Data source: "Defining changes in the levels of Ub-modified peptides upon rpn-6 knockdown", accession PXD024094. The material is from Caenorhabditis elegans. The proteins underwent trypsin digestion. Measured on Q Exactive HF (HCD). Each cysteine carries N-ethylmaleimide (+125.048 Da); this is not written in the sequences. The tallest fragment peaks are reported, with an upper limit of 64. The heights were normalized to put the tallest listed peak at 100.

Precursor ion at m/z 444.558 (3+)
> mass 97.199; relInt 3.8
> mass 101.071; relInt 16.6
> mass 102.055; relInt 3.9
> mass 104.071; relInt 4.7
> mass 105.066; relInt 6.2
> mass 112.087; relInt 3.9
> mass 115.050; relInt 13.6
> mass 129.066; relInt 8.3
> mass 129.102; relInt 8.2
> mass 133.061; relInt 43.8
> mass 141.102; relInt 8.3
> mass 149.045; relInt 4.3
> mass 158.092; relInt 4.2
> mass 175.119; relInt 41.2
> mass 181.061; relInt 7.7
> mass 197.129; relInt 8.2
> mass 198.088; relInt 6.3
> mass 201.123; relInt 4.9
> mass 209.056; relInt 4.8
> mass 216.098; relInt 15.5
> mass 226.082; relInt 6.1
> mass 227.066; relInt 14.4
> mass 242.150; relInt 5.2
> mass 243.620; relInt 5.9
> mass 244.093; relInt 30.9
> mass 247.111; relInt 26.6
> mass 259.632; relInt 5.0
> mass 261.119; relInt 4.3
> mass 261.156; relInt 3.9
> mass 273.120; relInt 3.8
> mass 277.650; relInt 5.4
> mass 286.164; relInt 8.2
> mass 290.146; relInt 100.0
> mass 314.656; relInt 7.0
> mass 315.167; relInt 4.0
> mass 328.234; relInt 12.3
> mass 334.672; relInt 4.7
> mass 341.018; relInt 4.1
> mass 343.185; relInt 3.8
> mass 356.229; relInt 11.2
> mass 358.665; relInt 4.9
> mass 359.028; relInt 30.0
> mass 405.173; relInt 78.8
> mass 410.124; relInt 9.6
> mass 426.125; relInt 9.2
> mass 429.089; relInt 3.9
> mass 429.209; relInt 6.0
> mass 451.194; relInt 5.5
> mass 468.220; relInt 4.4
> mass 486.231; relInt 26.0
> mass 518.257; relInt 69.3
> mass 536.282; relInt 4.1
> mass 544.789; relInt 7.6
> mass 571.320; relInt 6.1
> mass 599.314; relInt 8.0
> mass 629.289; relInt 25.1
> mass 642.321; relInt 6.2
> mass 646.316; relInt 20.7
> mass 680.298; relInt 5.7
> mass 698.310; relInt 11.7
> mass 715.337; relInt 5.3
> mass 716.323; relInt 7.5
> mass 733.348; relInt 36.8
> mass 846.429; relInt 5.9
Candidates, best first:
- DQK[+114.0429]LSQLDDR (very strong)
Chemical formula: C53H90N18O22
Monoisotopic mass: 1330.6477 Da
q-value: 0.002
Precursor neutral mass: 1330.652 Da
Residues the ladder does not order: D1-Q2
Fragment annotation:
Q immonium	101.071
R-NH3 immonium	112.087
y1-NH3	158.092
y1	175.119
int LS	201.123
a2	216.098
b2-H2O	226.082
b2-NH3	227.066
int QL	242.150
b3++	243.620
b2	244.093
y4++	259.632
y2-NH3	273.120
y2	290.146
y5-H2O++	314.656
int K[+114.0429]L-CO	328.234
b5-H2O++	334.672
int K[+114.0429]L	356.229
y6-NH3++	358.665
y3	405.173
b3-H2O	468.220
b3	486.231
y4	518.257
y8++	544.789
a4	571.320
b4	599.314
y5-NH3	629.289
y5	646.316
y6-H2O	715.337
y6-NH3	716.323
y6	733.348
y7	846.429